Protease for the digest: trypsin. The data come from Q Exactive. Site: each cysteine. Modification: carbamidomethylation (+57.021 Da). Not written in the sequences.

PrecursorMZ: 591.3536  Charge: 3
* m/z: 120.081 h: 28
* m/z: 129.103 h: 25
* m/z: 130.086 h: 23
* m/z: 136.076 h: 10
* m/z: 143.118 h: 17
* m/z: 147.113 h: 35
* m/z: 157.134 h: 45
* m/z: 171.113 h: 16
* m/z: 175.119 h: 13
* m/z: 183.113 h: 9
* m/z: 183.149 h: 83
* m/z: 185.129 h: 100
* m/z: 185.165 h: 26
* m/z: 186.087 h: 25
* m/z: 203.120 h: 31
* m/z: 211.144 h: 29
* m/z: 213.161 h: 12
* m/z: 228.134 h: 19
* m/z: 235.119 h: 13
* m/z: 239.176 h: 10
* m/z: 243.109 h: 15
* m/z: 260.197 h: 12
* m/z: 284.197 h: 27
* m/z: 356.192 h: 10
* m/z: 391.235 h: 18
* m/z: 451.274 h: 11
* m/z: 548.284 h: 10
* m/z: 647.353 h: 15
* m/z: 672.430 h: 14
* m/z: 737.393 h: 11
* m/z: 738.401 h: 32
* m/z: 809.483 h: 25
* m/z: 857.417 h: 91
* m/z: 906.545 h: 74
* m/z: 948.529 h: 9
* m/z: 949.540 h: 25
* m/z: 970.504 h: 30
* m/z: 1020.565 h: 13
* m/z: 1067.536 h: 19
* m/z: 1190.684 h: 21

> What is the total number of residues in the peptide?
It contains 17 residues.

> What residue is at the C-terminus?
K (lysine).

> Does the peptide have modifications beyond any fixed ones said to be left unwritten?
No modifications to list.

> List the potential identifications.
IAVLNAGLNPHAIEVLK
Match confidence: 0.99

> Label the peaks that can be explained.
129.103 y_1-H2O, 130.086 y_1-NH3, 147.113 y_1, 157.134 a_2, 185.129 b_2, 243.109 internal NAG, 260.197 y_2, 284.197 b_3, 356.192 internal LNAG, 548.284 internal PHAIE, 647.353 internal PHAIEV, 672.430 y_6, 809.483 y_7, 906.545 y_8, 1190.684 y_11

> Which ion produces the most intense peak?
m/z 185.129 is identified as b_2, representing the first 2 residues (IA), charge 1+.

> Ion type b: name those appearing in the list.
b2 and b3.

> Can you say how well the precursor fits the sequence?
With a calculated m/z of 591.3525, the error comes to +1.9 ppm.